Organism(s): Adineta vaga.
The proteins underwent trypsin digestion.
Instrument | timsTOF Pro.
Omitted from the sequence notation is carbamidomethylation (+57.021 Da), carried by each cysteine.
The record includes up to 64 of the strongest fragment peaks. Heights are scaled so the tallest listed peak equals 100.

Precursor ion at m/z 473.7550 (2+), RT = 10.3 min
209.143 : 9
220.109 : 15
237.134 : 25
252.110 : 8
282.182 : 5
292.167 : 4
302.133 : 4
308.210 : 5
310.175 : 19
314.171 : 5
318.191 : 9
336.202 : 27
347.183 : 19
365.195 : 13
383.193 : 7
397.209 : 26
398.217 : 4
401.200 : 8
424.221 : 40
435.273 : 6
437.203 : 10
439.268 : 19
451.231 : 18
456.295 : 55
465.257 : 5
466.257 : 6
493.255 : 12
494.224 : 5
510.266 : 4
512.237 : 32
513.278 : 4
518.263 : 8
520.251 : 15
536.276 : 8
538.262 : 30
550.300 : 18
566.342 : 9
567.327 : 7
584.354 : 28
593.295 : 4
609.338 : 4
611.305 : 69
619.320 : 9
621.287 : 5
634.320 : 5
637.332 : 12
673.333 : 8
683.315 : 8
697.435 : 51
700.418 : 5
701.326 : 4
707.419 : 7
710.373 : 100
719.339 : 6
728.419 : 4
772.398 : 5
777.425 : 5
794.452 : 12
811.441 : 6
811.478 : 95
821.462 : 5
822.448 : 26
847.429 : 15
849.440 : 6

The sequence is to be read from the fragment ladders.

Since the precursor at m/z 473.7550 has charge 2+, its neutral mass is 945.495 Da.

y series, C-terminal residue first, counted from water plus a proton (19.018):
y2 310.175: +291.157 = a gap that could be K + Y
y3 397.209: +87.034 = S
y4 512.237: +115.028 = D
y5 611.305: +99.068 = V
y6 710.373: +99.068 = V
y7 847.429: +137.056 = H
From: last y ion; to: whole peptide (MH+); difference: 99.07 = V

The b series is read from the N-terminus and starts from a proton (1.007):
b2 237.134: +236.127 = a gap that could be H + V
b3 336.202: +99.068 = V
b4 435.273: +99.071 = V
b5 550.300: +115.027 = D
b6 637.332: +87.032 = S
Remaining mass between the last b ion and MH+ - H2O: 291.16 = a gap that could be K + Y

Result: VHVVDS<gap 291.157>, incomplete where a mass is shown.

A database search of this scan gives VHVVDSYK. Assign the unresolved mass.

291.157 = YK (calculated 291.158)
Whole peptide: calculated 945.492 Da, measured 945.495.

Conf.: 99%
Fragment assignments: {"209.143": "a2", "237.134": "b2", "292.167": "y2-H2O", "302.133": "int(VDS)", "308.210": "a3", "310.175": "y2", "314.171": "int(VVD)", "318.191": "b3-H2O", "336.202": "b3", "397.209": "y3", "424.221": "y7²⁺", "435.273": "b4", "451.231": "int(HVVD)", "494.224": "y4-H2O", "512.237": "y4", "550.300": "b5", "593.295": "y5-H2O", "609.338": "a6", "611.305": "y5", "619.320": "b6-H2O", "637.332": "b6", "710.373": "y6", "847.429": "y7"}